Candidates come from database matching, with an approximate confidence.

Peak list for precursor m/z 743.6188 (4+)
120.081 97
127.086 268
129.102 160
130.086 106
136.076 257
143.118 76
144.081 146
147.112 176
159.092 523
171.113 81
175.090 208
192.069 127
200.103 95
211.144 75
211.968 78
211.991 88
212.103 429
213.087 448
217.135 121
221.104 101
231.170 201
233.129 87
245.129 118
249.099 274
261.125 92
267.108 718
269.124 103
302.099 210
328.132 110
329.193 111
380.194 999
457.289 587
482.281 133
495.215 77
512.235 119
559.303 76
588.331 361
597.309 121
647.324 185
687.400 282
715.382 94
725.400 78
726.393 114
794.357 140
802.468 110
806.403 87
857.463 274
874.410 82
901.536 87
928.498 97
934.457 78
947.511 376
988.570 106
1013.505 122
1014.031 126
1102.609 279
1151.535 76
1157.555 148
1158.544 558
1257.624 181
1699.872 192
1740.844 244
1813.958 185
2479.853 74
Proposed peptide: EHLPNPDAPFLPDRYFDPYVMPGRK
Probability correct: 0.90
Modified residues: none
Elemental formula: C138H199N35O37S
Calculated mass: 2970.4487 Da
Precursor mass error: -0.9 ppm
Matched intensity: 39%
Bonds covered: 9 of 24
Protein: 6-phospho-beta-glucosidase GmuD (gmuD, O05508)
Protein positions: 310-334
Organism: Bacillus subtilis
Observed mass: 2970.446 Da
Order not fixed by the main ion series: E1-H2, P4-A8, P9-L11, P12-D17, P18-Y19, P22-R24
Peak assignments:
120.081 97 immonium F
127.086 268 none
129.102 160 y1-18
130.086 106 y1-17
136.076 257 immonium Y
143.118 76 none
144.081 146 none
147.112 176 y1
159.092 523 none
171.113 81 none
175.090 208 none
192.069 127 none
200.103 95 none
211.144 75 none
211.968 78 none
211.991 88 none
212.103 429 none
213.087 448 none
217.135 121 none
221.104 101 none
231.170 201 none
233.129 87 none
245.129 118 none
249.099 274 b2-18
261.125 92 none
267.108 718 b2
269.124 103 none
302.099 210 none
328.132 110 none
329.193 111 none
380.194 999 b3
457.289 587 y4
482.281 133 none
495.215 77 none
512.235 119 none
559.303 76 none
588.331 361 y5
597.309 121 none
647.324 185 none
687.400 282 y6
715.382 94 none
725.400 78 none
726.393 114 internal PFLPDR
794.357 140 none
802.468 110 none
806.403 87 none
857.463 274 none
874.410 82 b8
901.536 87 none
928.498 97 none
934.457 78 none
947.511 376 y8
988.570 106 none
1013.505 122 none
1014.031 126 none
1102.609 279 none
1151.535 76 none
1157.555 148 none
1158.544 558 none
1257.624 181 none
1699.872 192 none
1740.844 244 y14
1813.958 185 none
2479.853 74 none

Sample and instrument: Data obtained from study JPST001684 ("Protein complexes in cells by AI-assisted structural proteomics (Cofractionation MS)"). The sample originates from Bacillus subtilis subsp. subtilis str. 168. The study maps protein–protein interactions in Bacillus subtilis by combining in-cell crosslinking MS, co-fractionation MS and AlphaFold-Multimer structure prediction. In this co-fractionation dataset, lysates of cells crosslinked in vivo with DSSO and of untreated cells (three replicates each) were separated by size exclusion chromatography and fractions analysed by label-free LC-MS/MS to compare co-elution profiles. Sample conditions: strain: 168. The peptides result from digestion with trypsin. Measurements were performed with Q Exactive as the instrument.